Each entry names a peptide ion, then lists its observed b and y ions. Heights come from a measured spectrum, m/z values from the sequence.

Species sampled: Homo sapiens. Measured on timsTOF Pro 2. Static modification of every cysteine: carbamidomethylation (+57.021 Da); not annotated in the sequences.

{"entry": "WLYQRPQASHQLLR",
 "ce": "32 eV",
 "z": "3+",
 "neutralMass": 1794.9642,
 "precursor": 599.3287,
 "mzs": [300.171, 377.222, 401.287, 486.756, 529.346, 603.347, 634.320, 666.405, 667.376, 698.349, 747.394, 748.908, 753.437, 754.891, 805.450, 811.434, 824.474, 844.446, 1049.585, 1130.574],
 "intensities": [466, 174, 341, 231, 263, 151, 165, 207, 896, 235, 144, 1000, 169, 80, 682, 21, 153, 209, 233, 141],
 "assignment": ["b2", "y6++", "y3", "b7++", "y4", "y10++", "b10++", "y5", "y11++", "b11++", "b5", "y12++", "y6", "b12++", "y13++", "b13++", "y7", "b6", "y9", "b9"]}

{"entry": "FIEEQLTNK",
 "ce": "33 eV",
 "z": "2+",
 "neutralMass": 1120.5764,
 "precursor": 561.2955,
 "mzs": [261.156, 261.160, 362.203, 732.389, 760.388, 861.431, 861.435, 974.515],
 "intensities": [529, 615, 894, 827, 577, 885, 1000, 548],
 "assignment": ["y2", "b2", "y3", "y6", "b6", "y7", "b7", "y8"]}

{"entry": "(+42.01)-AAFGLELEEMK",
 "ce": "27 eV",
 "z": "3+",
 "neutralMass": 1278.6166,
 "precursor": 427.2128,
 "mzs": [278.153, 389.182, 407.196, 446.228, 502.266, 536.238, 548.273, 631.309, 873.435, 891.449, 948.471, 1002.478, 1095.539],
 "intensities": [253, 532, 419, 1000, 328, 489, 409, 409, 226, 349, 226, 430, 48],
 "assignment": ["y2", "b4", "y3", "y7++", "b5", "y4", "y9++", "b6", "b8", "y7", "y8", "b9", "y9"]}

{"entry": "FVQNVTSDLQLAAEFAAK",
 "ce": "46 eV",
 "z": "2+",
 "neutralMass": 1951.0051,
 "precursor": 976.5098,
 "mzs": [289.187, 375.203, 436.255, 489.246, 565.298, 588.314, 636.335, 689.362, 707.372, 776.394, 820.456, 891.421, 948.515, 1004.505, 1061.599, 1132.563, 1176.626, 1263.658, 1316.684, 1364.706, 1463.774, 1577.817],
 "intensities": [495, 309, 495, 330, 53, 1000, 537, 553, 771, 702, 218, 176, 511, 447, 223, 335, 346, 176, 410, 261, 426, 122],
 "assignment": ["y3", "b3", "y4", "b4", "y5", "b5", "y6", "b6", "y7", "b7", "y8", "b8", "y9", "b9", "y10", "b10", "y11", "y12", "b12", "y13", "y14", "y15"]}

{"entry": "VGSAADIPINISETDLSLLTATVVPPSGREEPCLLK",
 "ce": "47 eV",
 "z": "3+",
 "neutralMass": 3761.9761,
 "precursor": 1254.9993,
 "mzs": [501.230, 614.314, 824.451, 938.494, 1575.342],
 "intensities": [424, 1000, 273, 159, 432],
 "assignment": ["b6", "b7", "b9", "b10", "y29++"]}

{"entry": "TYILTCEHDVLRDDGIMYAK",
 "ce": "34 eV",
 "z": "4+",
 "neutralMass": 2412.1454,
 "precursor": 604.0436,
 "mzs": [265.118, 378.202, 491.286, 512.254, 534.761, 592.334, 625.338, 640.837, 682.359, 698.350, 766.880, 797.386, 831.401, 911.417, 912.413, 951.457, 961.940, 1018.482, 1133.493],
 "intensities": [612, 488, 419, 469, 669, 306, 394, 562, 1000, 506, 294, 975, 431, 562, 931, 562, 375, 550, 256],
 "assignment": ["b2", "b3", "b4", "y4", "y9++", "b5", "y5", "y11++", "y6", "y12++", "y13++", "y7", "y14++", "y15++", "y8", "b16++", "y16++", "y17++", "b9"]}